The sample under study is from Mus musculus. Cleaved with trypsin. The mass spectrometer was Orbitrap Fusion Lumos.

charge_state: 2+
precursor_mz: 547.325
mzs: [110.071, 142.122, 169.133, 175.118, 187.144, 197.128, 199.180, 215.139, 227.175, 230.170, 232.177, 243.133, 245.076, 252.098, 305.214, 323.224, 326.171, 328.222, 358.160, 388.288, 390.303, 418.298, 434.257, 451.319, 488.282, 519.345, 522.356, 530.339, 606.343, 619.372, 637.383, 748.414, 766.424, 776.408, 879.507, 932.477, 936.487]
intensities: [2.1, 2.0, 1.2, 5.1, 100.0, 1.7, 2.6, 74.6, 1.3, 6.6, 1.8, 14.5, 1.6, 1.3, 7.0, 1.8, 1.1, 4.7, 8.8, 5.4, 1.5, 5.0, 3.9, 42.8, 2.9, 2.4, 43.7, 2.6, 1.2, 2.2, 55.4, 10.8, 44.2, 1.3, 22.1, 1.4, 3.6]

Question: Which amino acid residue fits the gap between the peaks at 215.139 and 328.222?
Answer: With a residue mass of 113.084, leucine or isoleucine (L/I) matches the gap of 113.083.

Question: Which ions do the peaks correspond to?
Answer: {"y1": 451.319, "y2": 522.356, "y3": 637.383, "y4": 766.424, "y5": 879.507, "b2": 215.139, "b3": 328.222, "y3-H2O": 619.372, "y4-H2O": 748.414, "y6-NH3++": 488.282, "b2-H2O": 197.128, "a2": 187.144, "int. II-CO": 199.180, "int. II": 227.175, "int. IE": 243.133, "int. ED": 245.076, "int. IED": 358.160, "cleaved tag": 305.214}

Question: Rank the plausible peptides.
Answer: TIIEDAK[TMTpro] 99%

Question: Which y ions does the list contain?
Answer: y1, y2, y3, y4 and y5.

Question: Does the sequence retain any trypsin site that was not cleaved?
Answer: Missed cleavages: none.

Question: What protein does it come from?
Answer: MICOS complex subunit Mic60 (Immt, Q8CAQ8), residues 306 to 312.